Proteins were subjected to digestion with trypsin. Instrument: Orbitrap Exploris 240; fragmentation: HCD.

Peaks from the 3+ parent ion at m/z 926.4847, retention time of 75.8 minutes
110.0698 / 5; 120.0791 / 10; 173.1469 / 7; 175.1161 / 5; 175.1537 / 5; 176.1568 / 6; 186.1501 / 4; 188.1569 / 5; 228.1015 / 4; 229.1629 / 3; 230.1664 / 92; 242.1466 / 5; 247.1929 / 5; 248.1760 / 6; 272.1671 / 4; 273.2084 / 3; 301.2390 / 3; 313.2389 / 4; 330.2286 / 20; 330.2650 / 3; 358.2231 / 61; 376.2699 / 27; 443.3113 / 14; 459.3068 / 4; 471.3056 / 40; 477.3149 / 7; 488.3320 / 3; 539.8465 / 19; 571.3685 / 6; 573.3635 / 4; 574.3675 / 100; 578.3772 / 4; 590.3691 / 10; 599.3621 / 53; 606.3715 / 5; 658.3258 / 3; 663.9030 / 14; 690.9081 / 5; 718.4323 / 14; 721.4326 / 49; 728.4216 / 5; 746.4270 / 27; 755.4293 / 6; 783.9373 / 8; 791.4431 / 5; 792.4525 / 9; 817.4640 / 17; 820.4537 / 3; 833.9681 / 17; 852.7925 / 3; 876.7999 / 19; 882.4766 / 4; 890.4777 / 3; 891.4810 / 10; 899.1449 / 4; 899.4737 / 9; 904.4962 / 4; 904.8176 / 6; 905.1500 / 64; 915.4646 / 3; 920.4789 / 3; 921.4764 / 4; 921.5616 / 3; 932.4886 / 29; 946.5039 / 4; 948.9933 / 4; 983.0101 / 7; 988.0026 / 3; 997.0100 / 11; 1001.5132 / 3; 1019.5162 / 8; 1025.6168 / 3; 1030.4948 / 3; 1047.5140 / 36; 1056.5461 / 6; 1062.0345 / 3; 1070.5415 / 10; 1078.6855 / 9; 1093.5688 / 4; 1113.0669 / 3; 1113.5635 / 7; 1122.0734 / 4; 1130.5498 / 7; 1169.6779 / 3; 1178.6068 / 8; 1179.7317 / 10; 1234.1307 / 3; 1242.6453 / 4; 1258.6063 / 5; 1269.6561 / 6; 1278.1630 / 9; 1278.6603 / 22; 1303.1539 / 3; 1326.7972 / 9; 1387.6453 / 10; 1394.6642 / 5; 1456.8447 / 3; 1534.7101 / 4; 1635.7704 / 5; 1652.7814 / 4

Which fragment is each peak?
ion	m/z
y1 +K(tmt)	376.27
y2 +T	477.31
y3 +P	574.37
y4 +F	721.43
y5 +K(tmt)	1078.69
y5++	539.85
y6 +T	1179.73
y6++	590.37
y7 +F	1326.80
y7++	663.90
y8++ +E	728.42
y9++ +Q	792.45
b1 +(tmt)-Q	358.22
b2 +I	471.31
b3 +Q	599.36
b4 +F	746.43
b5 +A	817.46
b6 +D	932.49
b7 +D	1047.51
y2-H2O	459.31
y9-NH3++	783.94
b6-NH3	915.46
b7-NH3	1030.49
b8-CH4SO	1130.55
b9-CH4SO	1258.61
b10-CH4SO	1387.65
b11-CH4SO	1534.71
a1	330.23
a2	443.31
a3	571.37
a4	718.43
a6	904.50
a7	1019.52
precursor-CH4SO+++	905.15
precursor-H2O+++	920.48
int IQ	242.15
int FTK(tmt)	606.37
Imm-F	120.08
intact tag	230.17

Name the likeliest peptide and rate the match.
(tmt)-QIQFADDM(ox)QEFTK(tmt)FPTK(tmt) (99%)

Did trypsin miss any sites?
The enzyme failed to cut after K13, giving a count of 1.

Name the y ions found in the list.
y1, y2, y3, y4, y5, y6, y7, y8 and y9.

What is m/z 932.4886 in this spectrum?
The annotation at m/z 932.4886 is b6, which stands for the first 6 residues (QIQFAD), charge 1+.